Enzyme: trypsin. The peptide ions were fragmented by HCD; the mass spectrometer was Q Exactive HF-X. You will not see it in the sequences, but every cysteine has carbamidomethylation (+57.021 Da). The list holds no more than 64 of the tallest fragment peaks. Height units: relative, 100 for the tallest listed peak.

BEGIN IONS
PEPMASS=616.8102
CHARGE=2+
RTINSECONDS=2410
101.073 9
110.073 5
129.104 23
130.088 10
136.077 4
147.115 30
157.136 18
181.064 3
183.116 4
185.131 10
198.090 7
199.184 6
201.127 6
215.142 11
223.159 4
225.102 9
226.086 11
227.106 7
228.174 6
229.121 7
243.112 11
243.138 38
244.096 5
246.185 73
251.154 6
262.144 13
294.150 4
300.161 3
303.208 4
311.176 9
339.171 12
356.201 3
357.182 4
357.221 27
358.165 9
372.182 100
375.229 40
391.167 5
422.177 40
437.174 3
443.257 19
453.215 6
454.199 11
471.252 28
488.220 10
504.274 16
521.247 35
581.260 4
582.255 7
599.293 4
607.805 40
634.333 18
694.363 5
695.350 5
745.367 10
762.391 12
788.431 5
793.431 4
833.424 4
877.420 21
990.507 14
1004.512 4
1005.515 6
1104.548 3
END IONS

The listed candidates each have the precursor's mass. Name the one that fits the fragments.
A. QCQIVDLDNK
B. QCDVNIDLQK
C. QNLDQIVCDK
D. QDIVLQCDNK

QNLDQIVCDK, choice C. The matched b and y ions number 2 for A, 2 for B, 10 for C and 4 for D.

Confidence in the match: 0.99
Peak assignments:
| m/z | ion |
|---|---|
| 607.805 | prec-H2O++ |
| 422.177 | y3 |
| 521.247 | y4 |
| 147.115 | y1 |
| 129.104 | y1-H2O |
| 877.420 | y7 |
| 634.333 | y5 |
| 990.507 | y8 |
| 262.144 | y2 |
| 339.171 | b3-NH3 |
| 762.391 | y6 |
| 226.086 | b2-NH3 |
| 243.112 | b2 |
| 454.199 | b4-NH3 |
| 130.088 | y1-NH3 |
| 745.367 | y6-NH3 |
| 101.073 | a1 |
| 225.102 | b2-H2O |
| 582.255 | b5-NH3 |
| 453.215 | b4-H2O |
| 695.350 | b6-NH3 |
| 694.363 | b6-H2O |
| 599.293 | b5 |
| 793.431 | b7-H2O |
| 357.182 | LDQ internal |
| 1104.548 | y9 |
| 356.201 | b3 |